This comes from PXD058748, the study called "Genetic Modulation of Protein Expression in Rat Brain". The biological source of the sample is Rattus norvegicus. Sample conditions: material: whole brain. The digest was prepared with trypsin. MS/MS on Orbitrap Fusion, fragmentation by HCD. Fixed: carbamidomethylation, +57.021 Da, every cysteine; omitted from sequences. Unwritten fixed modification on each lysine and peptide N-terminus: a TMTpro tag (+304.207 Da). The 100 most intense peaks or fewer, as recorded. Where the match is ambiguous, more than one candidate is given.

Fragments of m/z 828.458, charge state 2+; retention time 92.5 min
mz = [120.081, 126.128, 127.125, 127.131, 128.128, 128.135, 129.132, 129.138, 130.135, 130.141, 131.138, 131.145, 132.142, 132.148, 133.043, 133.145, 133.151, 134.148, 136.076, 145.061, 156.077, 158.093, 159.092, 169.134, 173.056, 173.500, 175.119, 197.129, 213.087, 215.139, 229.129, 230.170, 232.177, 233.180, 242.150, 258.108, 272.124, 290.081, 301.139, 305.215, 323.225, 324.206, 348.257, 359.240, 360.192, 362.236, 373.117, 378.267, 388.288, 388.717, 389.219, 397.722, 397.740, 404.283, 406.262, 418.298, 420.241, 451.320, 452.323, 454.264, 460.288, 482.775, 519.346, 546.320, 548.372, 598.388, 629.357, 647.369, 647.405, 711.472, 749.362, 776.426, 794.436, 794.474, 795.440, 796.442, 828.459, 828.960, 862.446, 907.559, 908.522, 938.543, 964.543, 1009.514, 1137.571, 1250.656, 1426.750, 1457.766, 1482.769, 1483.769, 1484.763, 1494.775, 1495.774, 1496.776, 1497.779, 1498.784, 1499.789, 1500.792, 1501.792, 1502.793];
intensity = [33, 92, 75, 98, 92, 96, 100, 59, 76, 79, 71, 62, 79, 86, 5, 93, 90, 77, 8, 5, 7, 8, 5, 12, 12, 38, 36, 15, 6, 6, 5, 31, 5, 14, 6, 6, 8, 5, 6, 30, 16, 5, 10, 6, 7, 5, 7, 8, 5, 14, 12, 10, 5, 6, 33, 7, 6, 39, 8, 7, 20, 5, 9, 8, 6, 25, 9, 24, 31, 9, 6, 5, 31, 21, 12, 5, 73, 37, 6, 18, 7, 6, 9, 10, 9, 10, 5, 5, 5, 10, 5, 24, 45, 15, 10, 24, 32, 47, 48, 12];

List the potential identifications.
TLQFICETLAR
Confidence in the match: 99%

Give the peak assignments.
129.132: reporter ion | 127.131: reporter ion | 128.135: reporter ion | 133.145: reporter ion | 126.128: reporter ion | 128.128: reporter ion | 133.151: reporter ion | 132.148: reporter ion | 130.141: reporter ion | 132.142: reporter ion | 134.148: reporter ion | 130.135: reporter ion | 127.125: reporter ion | 828.459: parent++ | 131.138: reporter ion | 131.145: reporter ion | 129.138: reporter ion | 828.960: parent++ 13C | 175.119: y1 | 120.081: F immonium | 406.262: b1 | 647.405: b3 | 305.215: cleaved tag | 794.474: b4 | 460.288: y4 | 907.559: b5 | 389.219: int LQF | 1009.514: y8 | 1250.656: y10 | 519.346: b2 | 1137.571: y9 | 378.267: a1 | 158.093: y1-NH3 | 749.362: y6 | 862.446: y7 | 359.240: y3 | 229.129: y2-NH3 | 133.043: C(cam) immonium

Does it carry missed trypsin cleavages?
Missed sites: 0.

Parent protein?
Protein SERAC1 (Serac1, A0ABK0L0E4), residues 647 to 657.